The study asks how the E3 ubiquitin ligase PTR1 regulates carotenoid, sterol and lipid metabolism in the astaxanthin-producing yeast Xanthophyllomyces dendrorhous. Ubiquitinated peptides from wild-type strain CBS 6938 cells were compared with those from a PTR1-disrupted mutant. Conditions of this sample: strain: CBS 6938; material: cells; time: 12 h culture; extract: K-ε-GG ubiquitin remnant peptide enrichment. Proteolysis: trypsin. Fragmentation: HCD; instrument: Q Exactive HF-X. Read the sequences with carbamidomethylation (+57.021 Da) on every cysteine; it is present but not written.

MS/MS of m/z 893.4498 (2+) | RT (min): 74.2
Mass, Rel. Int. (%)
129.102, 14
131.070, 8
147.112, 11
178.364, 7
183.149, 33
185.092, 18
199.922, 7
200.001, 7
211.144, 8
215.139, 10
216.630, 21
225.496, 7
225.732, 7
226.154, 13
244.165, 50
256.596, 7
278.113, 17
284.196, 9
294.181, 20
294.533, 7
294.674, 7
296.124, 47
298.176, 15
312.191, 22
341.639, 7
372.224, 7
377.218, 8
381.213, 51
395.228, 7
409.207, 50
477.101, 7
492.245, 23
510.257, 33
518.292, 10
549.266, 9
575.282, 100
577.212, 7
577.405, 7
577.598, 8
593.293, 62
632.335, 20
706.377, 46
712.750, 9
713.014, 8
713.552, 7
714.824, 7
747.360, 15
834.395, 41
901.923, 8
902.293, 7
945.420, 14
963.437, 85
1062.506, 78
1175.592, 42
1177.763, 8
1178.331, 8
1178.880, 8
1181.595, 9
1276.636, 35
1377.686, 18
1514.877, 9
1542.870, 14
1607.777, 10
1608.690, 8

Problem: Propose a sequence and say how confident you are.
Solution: [Gln->pyro-Glu]-QSPITTLVESDNK[GG]EK
ID confidence: 0.99

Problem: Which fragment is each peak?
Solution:
* 147.112 = y1
* 518.292 = y3
* 632.335 = y4
* 747.360 = y5
* 834.395 = y6
* 963.437 = y7
* 1062.506 = y8
* 1175.592 = y9
* 1276.636 = y10
* 1377.686 = y11
* 296.124 = b3
* 409.207 = b4
* 510.257 = b5
* 129.102 = y1-H2O
* 945.420 = y7-H2O
* 278.113 = b3-H2O
* 492.245 = b5-H2O
* 593.293 = b6-H2O
* 706.377 = b7-H2O
* 381.213 = a4
* 183.149 = internal PI-CO
* 185.092 = internal SP
* 211.144 = internal PI
* 215.139 = internal IT
* 294.181 = internal PIT-H2O
* 298.176 = internal SPI
* 312.191 = internal PIT

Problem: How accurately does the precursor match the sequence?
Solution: Taking 893.4469 as the calculated m/z, the error equals +3.3 ppm.

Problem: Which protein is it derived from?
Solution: Multidrug resistance-associated abc transporter (A0A0F7SL25), residues 742 to 756.

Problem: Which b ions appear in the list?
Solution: b3, b4 and b5.